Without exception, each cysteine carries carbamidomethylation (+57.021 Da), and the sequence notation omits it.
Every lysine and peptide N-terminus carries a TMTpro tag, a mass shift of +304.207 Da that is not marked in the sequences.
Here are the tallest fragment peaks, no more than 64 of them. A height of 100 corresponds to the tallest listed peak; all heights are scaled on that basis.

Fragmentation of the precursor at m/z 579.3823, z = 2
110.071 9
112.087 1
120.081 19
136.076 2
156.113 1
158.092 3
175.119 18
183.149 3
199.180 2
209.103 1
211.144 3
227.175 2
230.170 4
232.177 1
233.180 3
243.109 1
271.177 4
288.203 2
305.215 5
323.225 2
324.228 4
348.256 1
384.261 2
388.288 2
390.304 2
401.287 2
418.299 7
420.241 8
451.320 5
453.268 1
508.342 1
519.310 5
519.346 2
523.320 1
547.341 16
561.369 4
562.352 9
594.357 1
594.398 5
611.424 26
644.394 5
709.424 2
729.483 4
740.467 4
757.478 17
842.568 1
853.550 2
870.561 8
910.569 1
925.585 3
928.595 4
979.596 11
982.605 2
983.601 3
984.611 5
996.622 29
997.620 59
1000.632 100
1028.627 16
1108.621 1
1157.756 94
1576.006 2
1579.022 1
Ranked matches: {"LEPIILR": 0.75, "LEPLILR": 0.10, "LEPLLLR": 0.10}
These differ only by I and L, which have the same mass.
Neutral mass: 1156.750 Da
Identified fragments under the best match:
175.119	y1
288.203	y2
401.287	y3
611.424	y5
740.467	y6
418.299	b1
547.341	b2
644.394	b3
757.478	b4
870.561	b5
158.092	y1-NH3
271.177	y2-NH3
384.261	y3-NH3
594.398	y5-NH3
390.304	a1
519.346	a2
729.483	a4
842.568	a5
1157.756	prec
324.228	PII internal
453.268	EPII internal
112.087	immonium R-NH3
305.215	cleaved tag

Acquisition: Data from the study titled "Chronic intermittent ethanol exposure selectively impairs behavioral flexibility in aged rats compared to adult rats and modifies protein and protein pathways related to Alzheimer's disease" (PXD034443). The analysed material came from Rattus norvegicus. Recorded for this sample: material: hippocampus; time: aged (70 weeks old at start); tmt mix: ethanol gavage and water gavage rats; fraction: 9. The sample was digested using trypsin. Recorded on Q Exactive HF.